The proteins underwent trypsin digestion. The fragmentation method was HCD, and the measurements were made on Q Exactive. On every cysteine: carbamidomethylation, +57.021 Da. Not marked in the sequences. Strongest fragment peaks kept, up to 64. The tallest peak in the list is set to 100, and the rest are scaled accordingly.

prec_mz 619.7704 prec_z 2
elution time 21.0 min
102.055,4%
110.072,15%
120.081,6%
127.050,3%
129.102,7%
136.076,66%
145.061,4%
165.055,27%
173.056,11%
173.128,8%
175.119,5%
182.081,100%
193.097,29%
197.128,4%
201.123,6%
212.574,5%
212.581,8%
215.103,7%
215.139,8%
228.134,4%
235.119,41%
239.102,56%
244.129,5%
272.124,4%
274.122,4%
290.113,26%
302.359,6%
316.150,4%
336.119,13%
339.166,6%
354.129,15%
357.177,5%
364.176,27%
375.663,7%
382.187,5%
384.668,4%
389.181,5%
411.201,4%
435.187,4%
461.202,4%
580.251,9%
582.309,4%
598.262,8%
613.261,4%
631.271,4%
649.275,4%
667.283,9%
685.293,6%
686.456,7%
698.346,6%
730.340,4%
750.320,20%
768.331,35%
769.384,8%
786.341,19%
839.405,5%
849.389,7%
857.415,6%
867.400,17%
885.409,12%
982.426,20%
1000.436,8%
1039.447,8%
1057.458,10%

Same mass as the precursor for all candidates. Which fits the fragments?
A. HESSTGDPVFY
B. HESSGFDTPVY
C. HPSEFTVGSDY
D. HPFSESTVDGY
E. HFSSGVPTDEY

HPFSESTVDGY, listed as D. How many b and y ions does each candidate match? 3 for A, 3 for B, 4 for C, 11 for D and 2 for E.

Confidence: confident, 99%
Fragment matches: E immonium 102.06, H immonium 110.07, F immonium 120.08, Y immonium 136.08, int. DG-CO 145.06, int. DG 173.06, int. TV-CO 173.13, y1 182.08, int. TV 201.12, int. VD 215.10, b2 235.12, y2 239.10, int. VDG 272.12, int. TVD 316.15, y3-H2O 336.12, y3 354.13, b3-H2O 364.18, b3 382.19, b7-H2O++ 384.67, y4-H2O 435.19, int. PFSE 461.20, b5-H2O 580.25, b5 598.26, b6-H2O 667.28, b6 685.29, b7-H2O 768.33, b7 786.34, a8 857.42, b8-H2O 867.40, b8 885.41, b9-H2O 982.43, b9 1000.44, b10-H2O 1039.45, b10 1057.46